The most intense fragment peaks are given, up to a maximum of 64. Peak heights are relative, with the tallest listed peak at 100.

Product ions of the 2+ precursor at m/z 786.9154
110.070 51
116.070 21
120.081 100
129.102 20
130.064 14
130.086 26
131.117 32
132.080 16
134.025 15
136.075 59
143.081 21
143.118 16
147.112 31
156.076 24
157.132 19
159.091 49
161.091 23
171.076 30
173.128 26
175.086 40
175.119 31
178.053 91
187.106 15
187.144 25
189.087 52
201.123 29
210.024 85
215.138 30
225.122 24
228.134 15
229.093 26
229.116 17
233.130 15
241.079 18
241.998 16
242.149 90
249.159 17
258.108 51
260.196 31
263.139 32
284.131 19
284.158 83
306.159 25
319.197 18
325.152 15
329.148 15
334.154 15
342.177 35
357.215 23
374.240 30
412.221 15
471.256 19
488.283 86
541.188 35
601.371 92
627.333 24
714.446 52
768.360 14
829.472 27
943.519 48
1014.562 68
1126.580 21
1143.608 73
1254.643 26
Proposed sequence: STLQEANDILNNLK
ID confidence: high, 99%
Alternatives: n/a
Modified residues: none
Elemental formula: C66H113N19O25
Calculated monoisotopic mass: 1571.8155 Da
Precursor error: +0.5 ppm
Cleavages seen: 11 of 13
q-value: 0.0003
Protein: Laminin subunit gamma-1 (Lamc1, P02468)
Organism: Mus musculus
Measured neutral mass: 1571.816 Da
Annotation:
ion	m/z
y1	147.11
y2	260.20
y3	374.24
y4	488.28
y5	601.37
y6	714.45
y7	829.47
y8	943.52
y9	1014.56
y10	1143.61
b2	189.09
y1-H2O	129.10
y1-NH3	130.09
y3-NH3	357.22
y4-NH3	471.26
y10-NH3	1126.58
y11-NH3	1254.64
y11-H2O 2+	627.33
b2-H2O	171.08
b3-H2O	284.16
b4-H2O	412.22
a2	161.09
int(QEA)	329.15
int(LNN)	342.18

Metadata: Source species: Mus musculus. The study examines how loss of the IQ-motif protein IQCN causes sperm head defects and fertilization failure. Calmodulin was immunoprecipitated from testes of wild-type and Iqcn knockout mice (two per group) and co-precipitated proteins were quantified label-free by LC-MS to find calmodulin-binding proteins altered by IQCN loss. Digested with trypsin. The peptides were measured on Q Exactive HF. Fragment m/z values are singly charged equivalents where a charge could be assigned, and as recorded otherwise.